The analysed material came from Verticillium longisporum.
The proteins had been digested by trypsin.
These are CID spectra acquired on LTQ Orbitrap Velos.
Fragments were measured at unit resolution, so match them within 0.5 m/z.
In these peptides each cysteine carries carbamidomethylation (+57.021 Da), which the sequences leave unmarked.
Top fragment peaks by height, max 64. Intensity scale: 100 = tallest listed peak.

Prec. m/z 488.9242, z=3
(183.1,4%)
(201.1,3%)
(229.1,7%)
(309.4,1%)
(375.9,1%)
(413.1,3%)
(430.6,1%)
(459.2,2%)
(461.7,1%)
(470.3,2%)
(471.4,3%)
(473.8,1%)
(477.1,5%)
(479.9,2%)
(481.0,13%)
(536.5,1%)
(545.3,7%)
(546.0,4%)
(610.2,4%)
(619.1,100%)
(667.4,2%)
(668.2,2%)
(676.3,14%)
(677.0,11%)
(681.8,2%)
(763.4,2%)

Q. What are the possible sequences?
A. LDFETLEGTKPSK
Match probability: 99%

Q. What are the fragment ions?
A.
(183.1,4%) n/a
(201.1,3%) a2
(229.1,7%) b2
(309.4,1%) n/a
(375.9,1%) n/a
(413.1,3%) y11(3+)
(430.6,1%) n/a
(459.2,2%) n/a
(461.7,1%) n/a
(470.3,2%) n/a
(471.4,3%) n/a
(473.8,1%) n/a
(477.1,5%) n/a
(479.9,2%) n/a
(481.0,13%) y9(2+)
(536.5,1%) n/a
(545.3,7%) y10(2+)
(546.0,4%) n/a
(610.2,4%) n/a
(619.1,100%) y11(2+)
(667.4,2%) n/a
(668.2,2%) n/a
(676.3,14%) y12(2+)
(677.0,11%) n/a
(681.8,2%) n/a
(763.4,2%) n/a

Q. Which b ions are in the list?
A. b2.

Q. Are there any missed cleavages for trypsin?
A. The peptide contains none.